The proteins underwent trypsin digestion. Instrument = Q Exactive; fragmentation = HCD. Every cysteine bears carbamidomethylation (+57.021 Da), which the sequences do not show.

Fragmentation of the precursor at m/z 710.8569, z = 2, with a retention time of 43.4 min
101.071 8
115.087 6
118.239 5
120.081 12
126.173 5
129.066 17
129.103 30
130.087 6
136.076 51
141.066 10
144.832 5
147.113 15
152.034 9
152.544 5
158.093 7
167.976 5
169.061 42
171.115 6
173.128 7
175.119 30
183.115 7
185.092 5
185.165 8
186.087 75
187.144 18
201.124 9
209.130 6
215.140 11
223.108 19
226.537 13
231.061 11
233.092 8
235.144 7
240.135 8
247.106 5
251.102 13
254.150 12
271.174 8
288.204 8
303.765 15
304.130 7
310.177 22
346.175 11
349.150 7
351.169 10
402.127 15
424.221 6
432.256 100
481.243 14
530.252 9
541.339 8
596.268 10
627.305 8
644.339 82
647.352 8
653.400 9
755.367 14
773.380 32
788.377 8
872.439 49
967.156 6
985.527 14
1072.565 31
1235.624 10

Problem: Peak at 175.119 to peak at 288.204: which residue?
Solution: They sit 113.085 apart, and that matches leucine or isoleucine (L/I) (residue mass 113.084).

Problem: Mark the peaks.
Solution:
432.256 y4
644.339 y6
186.087 b2
136.076 imm. Y
872.439 y8
169.061 b2-NH3
773.380 y7
1072.565 y10
175.119 y1
223.108 int. YS-CO
985.527 y9
755.367 y7-H2O
251.102 int. YS
1235.624 y11
530.252 y5-NH3
201.124 int. SL
101.071 imm. Q
627.305 y6-NH3
233.092 int. YS-H2O
288.204 y2
271.174 y2-NH3
158.093 a2
349.150 b3
173.128 int. SL-CO
183.115 int. SL-H2O

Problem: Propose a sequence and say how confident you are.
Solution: GQYSLVEPDGSIR
P(correct): 99%

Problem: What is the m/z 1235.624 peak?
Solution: m/z 1235.624 is y11: the last 11 residues (YSLVEPDGSIR), charge 1+.

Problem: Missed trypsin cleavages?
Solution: No missed cleavages.